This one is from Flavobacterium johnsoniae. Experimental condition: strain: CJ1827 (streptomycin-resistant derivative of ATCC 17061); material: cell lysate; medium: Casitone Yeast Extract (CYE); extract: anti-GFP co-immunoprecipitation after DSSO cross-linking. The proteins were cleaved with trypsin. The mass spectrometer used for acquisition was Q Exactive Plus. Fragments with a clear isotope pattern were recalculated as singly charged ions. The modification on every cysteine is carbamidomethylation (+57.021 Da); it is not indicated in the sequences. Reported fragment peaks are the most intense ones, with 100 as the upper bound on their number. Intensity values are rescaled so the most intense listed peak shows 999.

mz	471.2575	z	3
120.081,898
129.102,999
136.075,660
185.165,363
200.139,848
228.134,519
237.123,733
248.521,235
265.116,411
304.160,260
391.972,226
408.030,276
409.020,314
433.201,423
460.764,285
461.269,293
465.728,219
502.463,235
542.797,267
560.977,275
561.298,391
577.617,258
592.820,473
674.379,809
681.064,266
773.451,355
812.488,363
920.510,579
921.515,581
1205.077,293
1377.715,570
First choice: NLTYFVIKEER
Estimated confidence: secure, 99%
Elemental formula: C65H102N16O19
Monoisotopic mass: 1410.7507 Da
Share of listed intensity explained: 62%
Bond coverage: 7 of 10
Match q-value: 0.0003
Neutral mass: 1410.751 Da
Residues the ladder does not order: N1-L2, T3-Y4, E10-R11
What each peak is:
mz,ion
304.16,y2
433.20,y3
561.30,y4
674.38,y5
773.45,y6
920.51,y7
460.76,y7++
592.82,y9++
228.13,b2
200.14,a2
237.12,internal TY-CO
265.12,internal TY
120.08,imm. F
136.08,imm. Y
461.27,y7++ isotope
921.52,y7 isotope